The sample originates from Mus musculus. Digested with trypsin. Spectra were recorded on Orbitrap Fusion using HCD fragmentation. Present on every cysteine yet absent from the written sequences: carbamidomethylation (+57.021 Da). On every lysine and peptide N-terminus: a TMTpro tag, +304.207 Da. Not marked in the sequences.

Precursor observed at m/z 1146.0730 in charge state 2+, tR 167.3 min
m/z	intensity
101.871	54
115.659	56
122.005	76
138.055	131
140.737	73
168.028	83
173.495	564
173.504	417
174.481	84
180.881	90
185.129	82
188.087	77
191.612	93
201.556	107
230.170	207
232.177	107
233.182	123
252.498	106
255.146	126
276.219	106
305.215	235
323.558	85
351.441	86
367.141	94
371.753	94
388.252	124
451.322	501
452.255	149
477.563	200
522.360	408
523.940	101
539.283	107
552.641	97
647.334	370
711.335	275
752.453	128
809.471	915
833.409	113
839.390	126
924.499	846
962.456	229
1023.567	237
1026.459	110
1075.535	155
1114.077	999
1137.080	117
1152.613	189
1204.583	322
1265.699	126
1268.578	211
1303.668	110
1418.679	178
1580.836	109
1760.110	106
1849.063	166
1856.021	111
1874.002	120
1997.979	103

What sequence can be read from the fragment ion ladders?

Converting the precursor at m/z 1146.0730 (2+) to neutral mass gives 2290.131 Da.

Start at 19.018 (water plus a proton) and follow the y series from the C-terminus:
y1 451.322: +432.304 = K(+304.21)
y2 522.360: +71.038 = A
y4 752.453: +230.093 = a gap that fits E + T, or M + V (order open)
y5 809.471: +57.018 = G
y6 924.499: +115.028 = a gap consistent with D
y7 1023.567: +99.068 = V
y8 1152.613: +129.046 = E
y9 1265.699: +113.086 = L/I
y11 1580.836: +315.137 = a gap that fits E + W (order open)
Gap from the last y ion to MH+: 710.30 = an open gap

In the b series, reading runs from the N-terminus and begins at a proton (1.007):
b1 452.255: +451.248 = M(+15.99) with the terminal +304.21
b2 539.283: +87.028 = S
b4 711.335: +172.052 = a gap that fits D + G (order open)
b6 1026.459: +315.124 = a gap that fits E + W (order open)
b8 1268.578: +242.119 = a gap that fits E + L/I, or N + Q (order open)

From these steps alone: M(ox)S<172.052><315.124>LEV<115.028>G<230.093>AK. Mass does not tell L from I, so L stands for either.

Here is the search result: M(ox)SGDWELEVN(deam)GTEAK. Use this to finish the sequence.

GD accounts for the 172.052 gap (calc. 172.048).
WE accounts for the 315.124 gap (calc. 315.122).
N(deam) accounts for the 115.028 gap (calc. 115.027).
TE accounts for the 230.093 gap (calc. 230.090).
Peptide mass: 2290.128 Da (calculated).

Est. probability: 99%
Ions assigned: {"305.215": "tag ion", "451.322": "y1", "452.255": "b1", "522.360": "y2", "539.283": "b2", "647.334": "b4-64", "711.335": "b4", "752.453": "y4", "809.471": "y5", "924.499": "y6", "962.456": "b6-64", "1023.567": "y7", "1026.459": "b6", "1114.077": "precursor-64^2", "1137.080": "precursor-18^2", "1152.613": "y8", "1204.583": "b8-64", "1265.699": "y9", "1268.578": "b8", "1418.679": "b10-64", "1580.836": "y11"}